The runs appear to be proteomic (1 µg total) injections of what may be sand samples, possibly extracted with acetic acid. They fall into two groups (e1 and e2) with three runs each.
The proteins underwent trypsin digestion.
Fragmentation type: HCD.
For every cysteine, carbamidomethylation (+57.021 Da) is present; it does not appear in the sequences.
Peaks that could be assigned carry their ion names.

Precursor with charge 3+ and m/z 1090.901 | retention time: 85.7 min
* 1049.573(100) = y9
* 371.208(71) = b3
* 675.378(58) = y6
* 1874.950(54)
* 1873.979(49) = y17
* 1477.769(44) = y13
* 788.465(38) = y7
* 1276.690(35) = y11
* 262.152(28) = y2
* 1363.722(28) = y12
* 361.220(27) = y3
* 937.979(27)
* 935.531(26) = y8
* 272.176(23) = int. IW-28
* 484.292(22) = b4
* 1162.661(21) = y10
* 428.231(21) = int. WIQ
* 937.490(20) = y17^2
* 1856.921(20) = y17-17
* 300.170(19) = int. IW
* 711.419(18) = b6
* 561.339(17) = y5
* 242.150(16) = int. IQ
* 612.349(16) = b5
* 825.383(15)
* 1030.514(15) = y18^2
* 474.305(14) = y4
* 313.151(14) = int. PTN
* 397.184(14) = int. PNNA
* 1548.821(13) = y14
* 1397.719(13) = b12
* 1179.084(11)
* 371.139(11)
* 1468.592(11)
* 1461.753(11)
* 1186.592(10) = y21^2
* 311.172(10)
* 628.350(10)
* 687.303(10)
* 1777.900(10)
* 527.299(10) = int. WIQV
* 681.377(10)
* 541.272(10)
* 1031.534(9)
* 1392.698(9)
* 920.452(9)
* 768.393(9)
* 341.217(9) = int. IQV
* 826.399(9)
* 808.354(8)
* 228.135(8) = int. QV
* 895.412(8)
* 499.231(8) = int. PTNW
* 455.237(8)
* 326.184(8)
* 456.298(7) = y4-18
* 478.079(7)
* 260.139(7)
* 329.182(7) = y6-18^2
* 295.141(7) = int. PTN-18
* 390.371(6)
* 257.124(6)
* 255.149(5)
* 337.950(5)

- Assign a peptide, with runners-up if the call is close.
  AIWIQVTSPTNWPNNANSNINFINSIVSR
Assignment confidence: 0.99

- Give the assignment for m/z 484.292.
  m/z 484.292, ion b4, the first 4 residues (AIWI), charge 1+.

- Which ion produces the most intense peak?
  m/z: 1049.573 | Ion: y9 | Description: the last 9 residues (NFINSIVSR), charge 1+

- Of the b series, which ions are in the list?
  b3, b4, b5, b6 and b12.